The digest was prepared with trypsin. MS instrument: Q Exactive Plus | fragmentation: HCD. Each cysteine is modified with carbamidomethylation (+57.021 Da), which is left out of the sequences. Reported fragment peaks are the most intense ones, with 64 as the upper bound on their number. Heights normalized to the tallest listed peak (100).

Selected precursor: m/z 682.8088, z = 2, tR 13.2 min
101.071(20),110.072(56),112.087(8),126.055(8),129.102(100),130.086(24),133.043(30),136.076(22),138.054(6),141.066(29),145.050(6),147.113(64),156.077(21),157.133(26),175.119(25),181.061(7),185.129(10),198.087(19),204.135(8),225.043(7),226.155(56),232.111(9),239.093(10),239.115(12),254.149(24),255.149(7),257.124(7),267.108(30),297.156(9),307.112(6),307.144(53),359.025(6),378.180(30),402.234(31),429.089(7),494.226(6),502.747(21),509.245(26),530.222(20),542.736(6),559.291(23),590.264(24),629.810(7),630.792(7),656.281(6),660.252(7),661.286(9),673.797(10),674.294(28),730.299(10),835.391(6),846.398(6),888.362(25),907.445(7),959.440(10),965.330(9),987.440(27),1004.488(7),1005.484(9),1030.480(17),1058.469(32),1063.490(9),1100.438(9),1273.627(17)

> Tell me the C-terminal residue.
That is lysine (K).

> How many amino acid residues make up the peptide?
It has 12 residues.

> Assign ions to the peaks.
147.113: y(1) +K | 307.144: y(2) +C | 378.180: y(3) +A | 835.391: y(8) | 530.222: b(4) | 730.299: b(6) +AE | 888.362: b(8) +TG | 987.440: b(9) +V | 494.226: b(9)++ | 1058.469: b(10) +A | 129.102: y(1)-H2O | 130.086: y(1)-NH3 | 959.440: a(9) | 1030.480: a(10) | 673.797: prec-H2O++ | 674.294: prec-NH3++ | 112.087: immonium R-NH3 | 133.043: immonium C(cam)

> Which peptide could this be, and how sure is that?
REEDAETGVACK
Chance of being right: 0.99